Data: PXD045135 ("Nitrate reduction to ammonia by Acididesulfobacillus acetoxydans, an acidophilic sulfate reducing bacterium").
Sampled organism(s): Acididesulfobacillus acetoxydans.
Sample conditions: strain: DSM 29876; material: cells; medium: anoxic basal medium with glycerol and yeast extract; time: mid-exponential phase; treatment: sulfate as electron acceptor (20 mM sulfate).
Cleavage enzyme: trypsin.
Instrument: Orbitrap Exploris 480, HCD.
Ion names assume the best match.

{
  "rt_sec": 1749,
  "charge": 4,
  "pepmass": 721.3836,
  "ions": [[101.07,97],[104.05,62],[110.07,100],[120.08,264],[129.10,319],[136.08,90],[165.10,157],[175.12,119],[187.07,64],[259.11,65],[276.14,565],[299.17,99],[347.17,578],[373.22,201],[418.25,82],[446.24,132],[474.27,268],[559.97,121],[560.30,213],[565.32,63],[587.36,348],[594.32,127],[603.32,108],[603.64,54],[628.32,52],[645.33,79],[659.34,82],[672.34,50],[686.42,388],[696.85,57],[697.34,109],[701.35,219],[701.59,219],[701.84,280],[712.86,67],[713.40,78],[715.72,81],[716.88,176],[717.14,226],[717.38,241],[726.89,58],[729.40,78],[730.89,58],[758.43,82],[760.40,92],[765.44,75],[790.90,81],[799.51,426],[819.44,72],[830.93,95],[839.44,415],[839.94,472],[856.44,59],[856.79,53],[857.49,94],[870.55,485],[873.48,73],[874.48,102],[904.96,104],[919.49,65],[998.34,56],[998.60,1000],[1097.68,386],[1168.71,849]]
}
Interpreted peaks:
| m/z | ion |
|---|---|
| 175.12 | y1 +R |
| 760.40 | y6 |
| 873.48 | y7 +L |
| 839.44 | y14^2 |
| 559.97 | y14^3 |
| 904.96 | y15^2 +M |
| 603.64 | y15^3 |
| 187.07 | b2 +EG |
| 603.32 | b10^2 |
| 717.38 | y12-H2O^2 |
| 830.93 | y14-NH3^2 |
| 594.32 | b10-H2O^2 |
| 716.88 | parent-H2O^4 |
| 101.07 | imm(Q) |
| 104.05 | imm(M) |
| 110.07 | imm(H) |
| 136.08 | imm(Y) |
| 560.30 | y14^3 isotope |
| 717.14 | parent-H2O^4 isotope |
| 839.94 | y14^2 isotope |
Assignment: EGIQNKLYKMPENAQHKLQDTLQR
Confidence: very likely, 90%
Modified residues: none; Chemical formula: C124H204N38O39S; Mass error: +6.4 ppm; Explained intensity: 25%; Backbone bonds with an ion: 6 of 23; From protein: Stage IV sporulation protein A (DEACI_2607, A0A8S0Y3G1); Protein positions: 457-480; Order taken from the database: E1-G2, I3-K9, P11-K17, Q19-Q23